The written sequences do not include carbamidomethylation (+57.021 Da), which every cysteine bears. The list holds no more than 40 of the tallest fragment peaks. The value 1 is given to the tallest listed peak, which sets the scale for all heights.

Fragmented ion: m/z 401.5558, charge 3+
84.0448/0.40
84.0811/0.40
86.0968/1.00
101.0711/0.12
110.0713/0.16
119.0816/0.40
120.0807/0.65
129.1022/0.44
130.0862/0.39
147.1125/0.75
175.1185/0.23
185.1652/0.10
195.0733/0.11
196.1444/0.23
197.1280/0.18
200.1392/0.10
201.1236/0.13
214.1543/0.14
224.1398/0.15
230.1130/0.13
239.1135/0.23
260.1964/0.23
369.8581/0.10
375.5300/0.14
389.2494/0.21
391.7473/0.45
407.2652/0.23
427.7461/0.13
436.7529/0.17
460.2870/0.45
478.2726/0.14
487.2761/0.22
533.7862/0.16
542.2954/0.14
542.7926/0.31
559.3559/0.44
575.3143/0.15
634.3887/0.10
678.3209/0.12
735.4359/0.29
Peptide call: TQTHTNIFIK
Confidence in the match: 99%
Molecular formula: C54H87N15O16 | Bonds covered: 7 of 9 | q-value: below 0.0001 | Residues whose order the peaks leave open: T1-Q2, N6-I7
Annotated peaks: 84.0448 is Imm-Q-NH3 | 84.0811 is Imm-K-NH3 | 86.0968 is Imm-L/I | 101.0711 is Imm-Q | 110.0713 is Imm-H | 120.0807 is Imm-F | 129.1022 is y1-H2O+ | 130.0862 is y1-NH3+ | 147.1125 is y1+ | 230.1130 is b2+ | 239.1135 is int TH | 260.1964 is y2+ | 407.2652 is y3+ | 427.7461 is y7-H2O++ | 436.7529 is y7++ | 478.2726 is y8-H2O++ | 487.2761 is y8++ | 542.2954 is y9-H2O++ | 542.7926 is y9-NH3++ | 634.3887 is y5+ | 735.4359 is y6+

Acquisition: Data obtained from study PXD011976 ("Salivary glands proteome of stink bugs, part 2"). Taxon: Nezara viridula. Recorded for this sample: material: salivary glands; sex and stage: mature female; extract: soluble protein extract, trypsin digest. Proteolytic enzyme: trypsin. MS instrument: Q Exactive Plus.